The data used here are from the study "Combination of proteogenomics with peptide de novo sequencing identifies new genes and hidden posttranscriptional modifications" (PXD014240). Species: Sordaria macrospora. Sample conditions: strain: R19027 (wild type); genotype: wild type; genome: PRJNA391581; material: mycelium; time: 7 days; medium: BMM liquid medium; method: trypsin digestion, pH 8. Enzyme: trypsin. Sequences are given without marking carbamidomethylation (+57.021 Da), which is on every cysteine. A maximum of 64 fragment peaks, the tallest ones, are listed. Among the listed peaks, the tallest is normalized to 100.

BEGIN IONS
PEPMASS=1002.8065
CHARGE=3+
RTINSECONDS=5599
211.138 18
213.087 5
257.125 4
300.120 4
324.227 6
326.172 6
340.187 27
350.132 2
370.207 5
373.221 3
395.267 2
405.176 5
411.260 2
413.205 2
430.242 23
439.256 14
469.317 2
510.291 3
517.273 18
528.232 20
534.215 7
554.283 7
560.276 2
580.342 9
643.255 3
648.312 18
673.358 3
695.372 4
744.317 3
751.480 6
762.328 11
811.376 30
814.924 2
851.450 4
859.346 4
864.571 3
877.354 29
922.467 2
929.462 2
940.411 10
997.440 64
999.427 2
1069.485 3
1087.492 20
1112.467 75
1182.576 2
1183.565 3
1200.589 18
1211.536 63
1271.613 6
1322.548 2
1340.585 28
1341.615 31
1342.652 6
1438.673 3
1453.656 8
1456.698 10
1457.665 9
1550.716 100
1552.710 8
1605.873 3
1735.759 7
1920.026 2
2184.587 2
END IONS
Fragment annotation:
- y3, 373.221
- y4, 430.242
- y5, 517.273
- y6, 648.312
- y7, 811.376
- y8, 940.411
- y9, 997.440
- y10, 1112.467
- y11, 1211.536
- y12, 1340.585
- y13, 1453.656
- y14, 1550.716
- b3, 350.132
- b7, 762.328
- b8, 877.354
- b10, 1087.492
- b11, 1200.589
- b12, 1271.613
- b14, 1456.698
- b7-H2O, 744.317
- b8-H2O, 859.346
- b10-H2O, 1069.485
- b11-H2O, 1182.576
- b14-H2O, 1438.673
- int(DP), 213.087
- int(AGQ), 257.125
- int(SDP), 300.120
- int(PLL), 324.227
- int(LDP), 326.172
- int(PLE), 340.187
- int(LAGQ), 370.207
- int(PLLA), 395.267
- int(PDSL), 413.205
- int(LDPL), 439.256
- int(PDSLD), 528.232
- int(PLEVD), 554.283
- int(PLLAGQ), 580.342
Best hit: FSDPDSLDPLLAGQPLEVDGEYMSGPTR, 99%
Mods: none
Formula: C131H200N32O47S
Theoretical neutral mass: 3005.3964 Da
Share of listed intensity explained: 82%
Protein: Histone-lysine N-methyltransferase, H3 lysine-9 specific dim-5 (SMACR_07345, A0A8S8ZS32)
Taxon: Sordaria macrospora
Observed mass: 3005.398 Da